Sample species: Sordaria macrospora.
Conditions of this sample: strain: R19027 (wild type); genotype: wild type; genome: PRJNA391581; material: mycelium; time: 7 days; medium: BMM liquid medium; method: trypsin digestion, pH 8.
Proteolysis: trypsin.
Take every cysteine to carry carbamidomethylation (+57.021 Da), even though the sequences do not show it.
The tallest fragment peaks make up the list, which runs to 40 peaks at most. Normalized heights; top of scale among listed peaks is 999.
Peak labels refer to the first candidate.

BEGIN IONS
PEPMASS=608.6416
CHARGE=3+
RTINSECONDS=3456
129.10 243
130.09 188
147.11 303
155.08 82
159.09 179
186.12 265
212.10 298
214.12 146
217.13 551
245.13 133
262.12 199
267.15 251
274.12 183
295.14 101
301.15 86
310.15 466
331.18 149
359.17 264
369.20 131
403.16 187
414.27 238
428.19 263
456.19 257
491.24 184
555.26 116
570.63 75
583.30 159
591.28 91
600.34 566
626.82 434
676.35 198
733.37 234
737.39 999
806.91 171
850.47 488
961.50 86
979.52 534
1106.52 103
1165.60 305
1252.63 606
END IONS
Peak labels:
y1-H2O+ 129.10
y1-NH3+ 130.09
y1+ 147.11
internal-GP 155.08
imm W 159.09
internal-NV-CO 186.12
b3+ 212.10
internal-NV 214.12
internal-PF-CO 217.13
internal-PF 245.13
internal-FN 262.12
internal-SW 274.12
internal-NVS 301.15
a4+ 331.18
b4+ 359.17
y7++ 369.20
internal-SWE 403.16
y4+ 414.27
b5-NH3+ 456.19
b6-NH3+ 555.26
y15+++ 570.63
y10++ 583.30
y6+ 600.34
y11++ 626.82
y12++ 676.35
y13++ 733.37
y7+ 737.39
y14++ 806.91
y8+ 850.47
y9-H2O+ 961.50
y9+ 979.52
y10+ 1165.60
y11+ 1252.63
Proposed peptide: GGPFNVSWEIHGEGPIK
Confidence in the match: very high
Other possibilities: n/a
Modified residues: none; Molecular formula: C84H122N22O24; Share of listed intensity explained: 86%; Backbone bonds with an ion: 12 of 16; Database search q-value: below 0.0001; Protein: AB hydrolase-1 domain-containing protein (SMACR_07451, A0A8S8ZEE8); Neutral mass: 1822.903 Da; Order not fixed by the main ion series: G12-E13, G14-I16